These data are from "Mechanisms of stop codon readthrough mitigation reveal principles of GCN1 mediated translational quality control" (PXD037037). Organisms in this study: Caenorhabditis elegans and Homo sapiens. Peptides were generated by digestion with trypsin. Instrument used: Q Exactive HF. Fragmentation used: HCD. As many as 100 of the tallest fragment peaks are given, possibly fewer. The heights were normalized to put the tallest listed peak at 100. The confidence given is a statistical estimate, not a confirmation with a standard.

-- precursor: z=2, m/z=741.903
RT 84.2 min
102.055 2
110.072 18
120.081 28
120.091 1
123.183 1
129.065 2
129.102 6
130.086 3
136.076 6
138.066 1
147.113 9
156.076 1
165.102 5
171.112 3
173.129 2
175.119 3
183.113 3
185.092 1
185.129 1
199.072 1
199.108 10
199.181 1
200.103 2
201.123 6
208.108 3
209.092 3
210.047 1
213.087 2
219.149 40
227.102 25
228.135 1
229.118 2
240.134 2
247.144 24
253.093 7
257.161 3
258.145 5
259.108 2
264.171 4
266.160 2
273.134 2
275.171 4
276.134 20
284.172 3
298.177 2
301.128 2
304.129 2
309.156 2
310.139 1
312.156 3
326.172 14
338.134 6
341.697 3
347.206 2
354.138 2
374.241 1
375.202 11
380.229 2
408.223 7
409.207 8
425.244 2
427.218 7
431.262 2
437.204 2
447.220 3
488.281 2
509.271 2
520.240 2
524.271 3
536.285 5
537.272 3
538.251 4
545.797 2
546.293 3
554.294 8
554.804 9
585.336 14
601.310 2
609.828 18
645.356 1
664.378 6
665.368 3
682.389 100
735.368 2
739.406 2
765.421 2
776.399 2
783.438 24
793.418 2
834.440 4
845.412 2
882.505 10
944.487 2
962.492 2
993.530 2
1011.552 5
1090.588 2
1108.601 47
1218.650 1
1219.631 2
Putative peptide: VFQPEVTPPGGVQK - very high
Modifications: none; Calculated monoisotopic mass: 1481.7878 Da; Source protein: Large ribosomal subunit protein bL9m (mrpl-9, Q95X39); Taxon: Caenorhabditis elegans; Stretches of unproven order: V1-F2
Marked peaks: immonium E (102.055), immonium F (120.081), y1-H2O (129.102), y1-NH3 (130.086), y1 (147.113), internal-TP-CO (171.112), internal-VT-CO (173.129), internal-VT-H2O (183.113), internal-TP (199.108), internal-VT (201.123), internal-PE-H2O (209.092), a2 (219.149), internal-PE (227.102), internal-VQ (228.135), internal-EV (229.118), b2 (247.144), y2-H2O (257.161), y2-NH3 (258.145), y2 (275.171), internal-FQ (276.134), internal-VTP (298.177), internal-PPGG (309.156), internal-PEV (326.172), y7²⁺ (341.697), a3 (347.206), y3 (374.241), b3 (375.202), internal-PPGGV (408.223), internal-PEVT (427.218), y4 (431.262), y5 (488.281), internal-PEVTP (524.271), internal-PPGGVQ (536.285), y11-H2O²⁺ (545.797), y11-NH3²⁺ (546.293), y11²⁺ (554.804), y6 (585.336), y12-H2O²⁺ (609.828), y7-NH3 (665.368), y7 (682.389), y8-H2O (765.421), y8 (783.438), y9 (882.505), y10-H2O (993.530), y10 (1011.552), y11-H2O (1090.588), y11 (1108.601), y12-H2O (1218.650), y12-NH3 (1219.631)